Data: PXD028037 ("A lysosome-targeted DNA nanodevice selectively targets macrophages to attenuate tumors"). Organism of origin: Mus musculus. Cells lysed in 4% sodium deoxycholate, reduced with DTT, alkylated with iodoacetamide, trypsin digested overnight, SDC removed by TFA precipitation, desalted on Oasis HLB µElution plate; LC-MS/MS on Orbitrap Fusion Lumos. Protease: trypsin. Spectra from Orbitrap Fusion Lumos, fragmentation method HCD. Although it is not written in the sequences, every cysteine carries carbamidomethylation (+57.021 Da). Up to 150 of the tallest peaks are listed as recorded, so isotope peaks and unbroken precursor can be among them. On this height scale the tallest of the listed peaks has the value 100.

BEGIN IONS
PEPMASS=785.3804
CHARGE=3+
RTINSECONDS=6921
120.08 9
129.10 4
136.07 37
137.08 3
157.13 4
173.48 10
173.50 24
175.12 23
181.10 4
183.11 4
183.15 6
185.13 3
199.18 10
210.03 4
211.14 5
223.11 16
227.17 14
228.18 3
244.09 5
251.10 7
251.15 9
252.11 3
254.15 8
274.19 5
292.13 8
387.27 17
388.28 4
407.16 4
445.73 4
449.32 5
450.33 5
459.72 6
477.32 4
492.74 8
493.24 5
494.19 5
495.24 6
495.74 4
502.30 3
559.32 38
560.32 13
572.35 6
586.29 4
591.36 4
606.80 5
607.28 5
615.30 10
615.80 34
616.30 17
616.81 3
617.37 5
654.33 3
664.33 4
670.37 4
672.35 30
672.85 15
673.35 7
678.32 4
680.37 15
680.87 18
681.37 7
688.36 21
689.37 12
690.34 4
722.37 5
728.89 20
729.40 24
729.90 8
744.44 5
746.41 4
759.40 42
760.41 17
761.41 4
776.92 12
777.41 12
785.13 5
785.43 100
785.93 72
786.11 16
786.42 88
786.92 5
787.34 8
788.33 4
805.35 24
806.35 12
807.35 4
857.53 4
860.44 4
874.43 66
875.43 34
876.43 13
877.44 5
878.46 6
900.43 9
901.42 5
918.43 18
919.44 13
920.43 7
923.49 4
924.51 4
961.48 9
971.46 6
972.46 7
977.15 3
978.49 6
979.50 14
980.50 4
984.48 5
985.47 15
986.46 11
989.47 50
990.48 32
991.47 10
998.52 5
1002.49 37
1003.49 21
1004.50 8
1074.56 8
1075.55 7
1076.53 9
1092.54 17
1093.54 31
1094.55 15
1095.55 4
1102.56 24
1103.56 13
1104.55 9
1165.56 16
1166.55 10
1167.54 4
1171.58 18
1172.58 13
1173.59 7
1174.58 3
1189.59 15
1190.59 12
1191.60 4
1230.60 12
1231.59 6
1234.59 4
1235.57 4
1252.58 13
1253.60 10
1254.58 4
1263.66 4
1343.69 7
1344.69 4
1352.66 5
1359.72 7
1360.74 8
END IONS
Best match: EFQREDIALSYQDAEGDLVR 0.99
Mods: none
Formula: C101H156N28O37
Mass error: +0.3 ppm
Intensity explained: 50%
Bonds covered: 14 of 19
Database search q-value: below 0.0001
Source protein: Neutrophil cytosol factor 4 (Ncf4, P97369)
Taxon: Mus musculus
Measured neutral mass: 2353.119 Da
Order not shown by the fragments: E1-D6
Fragment annotation:
120.08	immonium F
136.07	immonium Y
137.08	immonium Y isotope
157.13	internal IA-CO
175.12	y(1)
185.13	internal IA
223.11	internal SY-CO
244.09	internal QD
251.10	internal SY
274.19	y(2)
292.13	internal YQ
387.27	y(3)
388.28	y(3) isotope
459.72	b(7) 2+
492.74	y(9)-H2O 2+
494.19	internal SYQD
495.24	b(8) 2+
495.74	b(8) 2+ isotope
502.30	y(4)
559.32	y(5)
560.32	y(5) isotope
586.29	b(10)-H2O 2+
688.36	y(6)
689.37	y(6) isotope
759.40	y(7)
760.41	y(7) isotope
761.41	y(7) 2nd isotope
787.34	b(6)-H2O
805.35	b(6)
806.35	b(6) isotope
807.35	b(6) 2nd isotope
874.43	y(8)
875.43	y(8) isotope
876.43	y(8) 2nd isotope
877.44	y(8) 3rd isotope
900.43	b(7)-H2O
901.42	b(7)-H2O isotope
918.43	b(7)
919.44	b(7) isotope
961.48	a(8)
971.46	b(8)-H2O
972.46	b(8)-H2O isotope
984.48	y(9)-H2O
985.47	y(9)-NH3
986.46	y(9)-NH3 isotope
989.47	b(8)
990.48	b(8) isotope
991.47	b(8) 2nd isotope
1002.49	y(9)
1003.49	y(9) isotope
1004.50	y(9) 2nd isotope
1074.56	a(9)
1102.56	b(9)
1103.56	b(9) isotope
1104.55	b(9) 2nd isotope
1165.56	y(10)
1166.55	y(10) isotope
1171.58	b(10)-H2O
1172.58	b(10)-H2O isotope
1173.59	b(10)-H2O 2nd isotope
1189.59	b(10)
1190.59	b(10) isotope
1191.60	b(10) 2nd isotope
1252.58	y(11)
1253.60	y(11) isotope
1352.66	b(11)
Apparently also in the isolation window: IILHNTMESLLER/2 at m/z 784.93, with b(2) 227.17, b(4) 477.32, b(5) 591.36, y(5) 617.37, y(6) 746.41, y(8) 978.49, y(9) 1092.54